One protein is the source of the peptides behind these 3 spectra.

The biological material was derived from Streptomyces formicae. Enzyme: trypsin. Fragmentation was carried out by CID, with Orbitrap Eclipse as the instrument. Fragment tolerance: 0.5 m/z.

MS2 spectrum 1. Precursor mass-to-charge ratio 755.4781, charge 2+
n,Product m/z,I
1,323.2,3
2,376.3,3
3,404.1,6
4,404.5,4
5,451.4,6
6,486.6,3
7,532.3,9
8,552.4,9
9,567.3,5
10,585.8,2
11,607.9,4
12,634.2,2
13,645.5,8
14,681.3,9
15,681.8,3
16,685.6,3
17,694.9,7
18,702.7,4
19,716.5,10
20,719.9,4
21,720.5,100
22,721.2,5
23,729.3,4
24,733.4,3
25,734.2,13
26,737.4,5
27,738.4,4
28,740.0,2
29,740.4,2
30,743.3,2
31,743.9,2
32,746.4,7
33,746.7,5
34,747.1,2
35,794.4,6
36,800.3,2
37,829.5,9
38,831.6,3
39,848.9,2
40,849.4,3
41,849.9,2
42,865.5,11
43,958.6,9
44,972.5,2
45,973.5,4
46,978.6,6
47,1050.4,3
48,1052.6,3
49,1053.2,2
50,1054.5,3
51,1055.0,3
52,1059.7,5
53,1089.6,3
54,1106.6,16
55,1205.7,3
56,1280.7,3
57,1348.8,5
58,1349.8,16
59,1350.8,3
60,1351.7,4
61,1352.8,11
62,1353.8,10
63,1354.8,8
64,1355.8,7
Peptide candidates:
1. (tmtpro)-VQLAIETK(tmtpro) (99%)
Identified fragments:
- y_1, 451.4
- y_2, 552.4
- y_3, 681.3
- y_4, 794.4
- y_5, 865.5
- y_6, 978.6
- y_7, 1106.6
- b_1, 404.1
- b_2, 532.3
- b_3, 645.5
- b_4, 716.5
- b_5, 829.5
- b_6, 958.6
- b_7, 1059.7
- y_7-NH3, 1089.6
- a_1, 376.3

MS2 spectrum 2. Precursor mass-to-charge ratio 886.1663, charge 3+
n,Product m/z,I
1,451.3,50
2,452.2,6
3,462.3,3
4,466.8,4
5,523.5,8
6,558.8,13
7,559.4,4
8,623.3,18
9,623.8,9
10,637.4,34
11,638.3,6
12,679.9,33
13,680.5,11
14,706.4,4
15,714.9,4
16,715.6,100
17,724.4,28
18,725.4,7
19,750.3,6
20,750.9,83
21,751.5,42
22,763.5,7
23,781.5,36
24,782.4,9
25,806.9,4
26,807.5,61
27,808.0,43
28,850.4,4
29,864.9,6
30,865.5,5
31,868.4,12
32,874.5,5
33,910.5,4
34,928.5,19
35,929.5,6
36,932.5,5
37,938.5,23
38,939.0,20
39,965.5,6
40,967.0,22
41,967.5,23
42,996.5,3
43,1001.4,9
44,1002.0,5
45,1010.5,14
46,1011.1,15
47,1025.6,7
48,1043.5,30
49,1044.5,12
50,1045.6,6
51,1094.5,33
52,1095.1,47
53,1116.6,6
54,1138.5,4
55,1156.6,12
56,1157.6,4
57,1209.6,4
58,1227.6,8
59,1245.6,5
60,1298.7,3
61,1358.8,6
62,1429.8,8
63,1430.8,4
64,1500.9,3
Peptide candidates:
1. (tmtpro)-GAVSALELAELAALDFGSWK(tmtpro) (99%)
Identified fragments:
- y_1, 451.3
- y_2, 637.4
- y_3, 724.4
- y_4, 781.5
- y_5, 928.5
- y_6, 1043.5
- y_7, 1156.6
- y_8, 1227.6
- y_9, 1298.7
- b_7, 932.5
- b_8 2+, 523.5
- b_9, 1116.6
- b_9 2+, 558.8
- b_10, 1245.6
- b_10 2+, 623.3
- b_11, 1358.8
- b_11 2+, 679.9
- b_12, 1429.8
- b_12 2+, 715.6
- b_13, 1500.9
- b_13 2+, 750.9
- b_14 2+, 807.5
- b_15 2+, 864.9
- b_16 2+, 938.5
- b_17 2+, 967.5
- y_4-H2O, 763.5
- y_5-H2O, 910.5
- y_6-H2O, 1025.6
- y_7-H2O, 1138.5
- y_8-H2O, 1209.6
- b_18-H2O 2+, 1001.4
- b_19-H2O 2+, 1094.5
- b_18 2+ or y_16-H2O 2+, 1010.5
- y_1 M+1, 452.2
- y_2 M+1, 638.3
- y_3 M+1, 725.4
- y_4 M+1, 782.4
- y_6 M+1, 1044.5
- y_7 M+1, 1157.6
- b_12 M+1, 1430.8

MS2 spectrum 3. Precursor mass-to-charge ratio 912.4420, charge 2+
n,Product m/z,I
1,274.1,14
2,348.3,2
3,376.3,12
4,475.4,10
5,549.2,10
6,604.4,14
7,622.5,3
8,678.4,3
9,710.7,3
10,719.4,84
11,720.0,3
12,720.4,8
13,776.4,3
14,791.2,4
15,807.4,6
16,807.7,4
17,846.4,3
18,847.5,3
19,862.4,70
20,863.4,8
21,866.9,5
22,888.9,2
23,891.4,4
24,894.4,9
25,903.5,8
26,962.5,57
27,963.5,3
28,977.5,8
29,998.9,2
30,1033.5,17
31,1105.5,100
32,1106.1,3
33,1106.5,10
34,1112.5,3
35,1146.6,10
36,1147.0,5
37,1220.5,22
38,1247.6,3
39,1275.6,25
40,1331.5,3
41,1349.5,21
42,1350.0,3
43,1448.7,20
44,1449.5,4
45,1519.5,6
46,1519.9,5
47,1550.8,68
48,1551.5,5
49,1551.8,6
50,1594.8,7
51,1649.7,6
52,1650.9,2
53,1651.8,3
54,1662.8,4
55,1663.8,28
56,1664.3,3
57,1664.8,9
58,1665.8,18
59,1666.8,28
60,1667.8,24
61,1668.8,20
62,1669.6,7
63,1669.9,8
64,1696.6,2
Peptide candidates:
1. (tmtpro)-AVEDGADALEC(cam)DVR (99%)
Identified fragments:
- y_2, 274.1
- y_4, 549.2
- y_5, 678.4
- y_7, 862.4
- y_8, 977.5
- y_10, 1105.5
- y_11, 1220.5
- y_12, 1349.5
- y_13, 1448.7
- b_1, 376.3
- b_2, 475.4
- b_3, 604.4
- b_4, 719.4
- b_5, 776.4
- b_6, 847.5
- b_7, 962.5
- b_8, 1033.5
- b_9, 1146.6
- b_10, 1275.6
- b_12, 1550.8
- b_13, 1649.7
- y_12-H2O, 1331.5
- a_1, 348.3
- a_10, 1247.6
- parent-H2O 2+, 903.5
- y_7 M+1, 863.4
- b_7 M+1, 963.5
- y_13 M+1, 1449.5
- b_13 M+1, 1650.9

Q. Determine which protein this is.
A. Glycerophosphoryl diester phosphodiesterase (KY5_3969, A0A291QBX0).

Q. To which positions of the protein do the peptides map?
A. AVEDGADALECDVR (32-45), GAVSALELAELAALDFGSWK (68-87), VQLAIETK (132-139).

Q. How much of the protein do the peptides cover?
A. Coverage: 42 of 281 residues, 15%.